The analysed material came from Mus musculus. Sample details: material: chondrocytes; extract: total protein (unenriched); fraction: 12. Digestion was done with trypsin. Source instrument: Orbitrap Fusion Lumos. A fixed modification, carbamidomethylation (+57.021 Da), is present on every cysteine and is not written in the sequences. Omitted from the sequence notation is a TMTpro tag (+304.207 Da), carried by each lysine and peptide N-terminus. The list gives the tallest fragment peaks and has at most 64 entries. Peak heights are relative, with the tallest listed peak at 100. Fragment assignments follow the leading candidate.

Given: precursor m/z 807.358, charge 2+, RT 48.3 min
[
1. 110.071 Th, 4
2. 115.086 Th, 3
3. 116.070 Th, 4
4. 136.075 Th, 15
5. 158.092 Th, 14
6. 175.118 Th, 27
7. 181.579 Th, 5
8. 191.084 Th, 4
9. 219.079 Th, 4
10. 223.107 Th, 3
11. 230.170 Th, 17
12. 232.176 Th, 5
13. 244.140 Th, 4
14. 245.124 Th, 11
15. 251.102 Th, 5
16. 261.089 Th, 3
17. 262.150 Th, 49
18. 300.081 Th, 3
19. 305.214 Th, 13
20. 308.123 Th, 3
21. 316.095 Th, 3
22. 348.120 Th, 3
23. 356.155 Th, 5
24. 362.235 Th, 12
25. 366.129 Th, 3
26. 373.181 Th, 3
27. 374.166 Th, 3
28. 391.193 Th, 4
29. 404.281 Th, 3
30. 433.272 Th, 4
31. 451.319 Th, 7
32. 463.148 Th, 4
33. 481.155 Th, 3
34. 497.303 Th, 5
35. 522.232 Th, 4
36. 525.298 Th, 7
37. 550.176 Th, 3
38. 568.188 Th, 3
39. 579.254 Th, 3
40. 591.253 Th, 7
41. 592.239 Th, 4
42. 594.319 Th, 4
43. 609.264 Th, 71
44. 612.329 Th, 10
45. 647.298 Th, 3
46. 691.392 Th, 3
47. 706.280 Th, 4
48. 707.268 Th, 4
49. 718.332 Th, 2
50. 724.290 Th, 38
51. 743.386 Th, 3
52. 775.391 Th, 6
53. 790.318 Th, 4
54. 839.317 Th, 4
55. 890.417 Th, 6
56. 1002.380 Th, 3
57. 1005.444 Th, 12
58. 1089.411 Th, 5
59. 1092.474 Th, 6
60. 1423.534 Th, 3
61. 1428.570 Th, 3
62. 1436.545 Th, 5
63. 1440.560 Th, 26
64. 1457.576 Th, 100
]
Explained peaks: 175.118 -> y(1) +R | 262.150 -> y(2) +S | 391.193 -> y(3) +E | 522.232 -> y(4) +M | 609.264 -> y(5) +S | 724.290 -> y(6) +D | 839.317 -> y(7) +D | 1002.380 -> y(8) +Y | 1089.411 -> y(9) +S | 362.235 -> b(1) +G | 525.298 -> b(2) +Y | 612.329 -> b(3) +S | 775.391 -> b(4) +Y | 890.417 -> b(5) +D | 1005.444 -> b(6) +D | 1092.474 -> b(7) +S | 158.092 -> y(1)-17 | 244.140 -> y(2)-18 | 245.124 -> y(2)-17 | 373.181 -> y(3)-18 | 374.166 -> y(3)-17 | 591.253 -> y(5)-18 | 592.239 -> y(5)-17 | 706.280 -> y(6)-18 | 707.268 -> y(6)-17 | 594.319 -> b(3)-18 | 497.303 -> a(2) | 191.084 -> int. SM-28 | 219.079 -> int. SM | 223.107 -> int. YS-28 | 251.102 -> int. YS | 261.089 -> int. ME | 348.120 -> int. SME | 366.129 -> int. SYD | 463.148 -> int. DSME | 481.155 -> int. SYDD | 136.075 -> imm(Y) | 305.214 -> tag ion
First choice: GYSYDDSMESR
Confidence: confident, 99%
PTMs: only the fixed ones
Monoisotopic mass: 1612.7000 Da
Explained intensity: 63%
Cleavages seen: 10 of 10
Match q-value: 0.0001
Observed mass: 1612.701 Da